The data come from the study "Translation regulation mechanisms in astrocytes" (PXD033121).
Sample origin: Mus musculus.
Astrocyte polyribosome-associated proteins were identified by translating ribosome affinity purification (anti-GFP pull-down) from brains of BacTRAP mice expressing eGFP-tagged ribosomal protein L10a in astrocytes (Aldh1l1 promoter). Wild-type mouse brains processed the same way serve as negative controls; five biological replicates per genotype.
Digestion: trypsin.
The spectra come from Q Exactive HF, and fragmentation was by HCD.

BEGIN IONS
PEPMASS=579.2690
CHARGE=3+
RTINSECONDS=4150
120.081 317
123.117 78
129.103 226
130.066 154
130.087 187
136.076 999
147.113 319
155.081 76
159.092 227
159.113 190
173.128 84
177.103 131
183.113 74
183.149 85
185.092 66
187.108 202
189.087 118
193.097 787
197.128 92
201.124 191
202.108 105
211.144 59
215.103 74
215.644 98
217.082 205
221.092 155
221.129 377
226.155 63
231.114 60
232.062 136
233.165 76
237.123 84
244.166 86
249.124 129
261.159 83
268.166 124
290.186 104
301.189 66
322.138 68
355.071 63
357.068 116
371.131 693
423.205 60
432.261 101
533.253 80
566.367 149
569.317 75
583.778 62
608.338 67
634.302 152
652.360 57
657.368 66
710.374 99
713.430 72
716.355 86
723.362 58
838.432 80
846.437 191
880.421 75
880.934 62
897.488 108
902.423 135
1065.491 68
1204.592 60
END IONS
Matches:
1. GYTFTTYWM[Oxidation]HWVK (confidence 98%)
Molecular formula: C85H110N18O20S | Error: -0.7 ppm | Matched intensity: 44% | Bonds covered: 10 of 12 | Protein: ScFv 6H8 protein (scFv 6H8, Q7TQM2) | Protein positions: 26-38 | Measured neutral mass: 1734.785 Da
Ion assignments:
136.076  imm. Y
193.097  a2
147.113  y1
120.081  imm. F
159.092  imm. W
129.103  y1-18
130.087  y1-17
221.092  b2
634.302  y9^2+
902.423  y6
432.261  y3
716.355  y5
533.253  y7^2+
838.432  y6-64
569.317  y4
322.138  b3
1065.491  y7
583.778  y8^2+
652.360  y5-64